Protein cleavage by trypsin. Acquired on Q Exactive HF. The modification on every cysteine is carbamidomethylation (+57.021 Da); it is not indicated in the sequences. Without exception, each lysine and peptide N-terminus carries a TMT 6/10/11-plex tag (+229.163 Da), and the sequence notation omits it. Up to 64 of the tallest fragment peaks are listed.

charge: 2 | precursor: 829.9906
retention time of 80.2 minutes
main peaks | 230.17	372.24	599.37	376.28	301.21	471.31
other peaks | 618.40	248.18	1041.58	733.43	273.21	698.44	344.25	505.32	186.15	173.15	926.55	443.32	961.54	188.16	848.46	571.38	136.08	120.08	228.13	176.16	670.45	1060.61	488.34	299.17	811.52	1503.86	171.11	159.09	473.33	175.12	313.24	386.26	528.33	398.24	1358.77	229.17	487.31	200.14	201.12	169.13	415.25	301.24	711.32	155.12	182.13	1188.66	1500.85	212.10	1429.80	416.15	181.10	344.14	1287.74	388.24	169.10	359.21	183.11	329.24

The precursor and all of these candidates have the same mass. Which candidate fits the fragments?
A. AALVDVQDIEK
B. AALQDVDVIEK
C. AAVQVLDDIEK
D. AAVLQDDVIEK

Best fit: C

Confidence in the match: 99%
Ions assigned:
- internal AV, 171.11
- internal VQ-CO, 200.14
- internal VQ, 228.13
- cleaved tag, 230.17
- a1, 273.21
- internal AVQ, 299.17
- b1, 301.21
- internal LDD, 344.14
- a2, 344.25
- b2, 372.24
- y1, 376.28
- internal AVQV, 398.24
- a3, 443.32
- b3, 471.31
- y2-H2O, 487.31
- y2, 505.32
- a4, 571.38
- b4, 599.37
- y3, 618.40
- a5, 670.45
- b5, 698.44
- y4, 733.43
- b6, 811.52
- y5, 848.46
- b7, 926.55
- y6, 961.54
- b8, 1041.58
- y7, 1060.61
- y8, 1188.66
- y9, 1287.74
- y10, 1358.77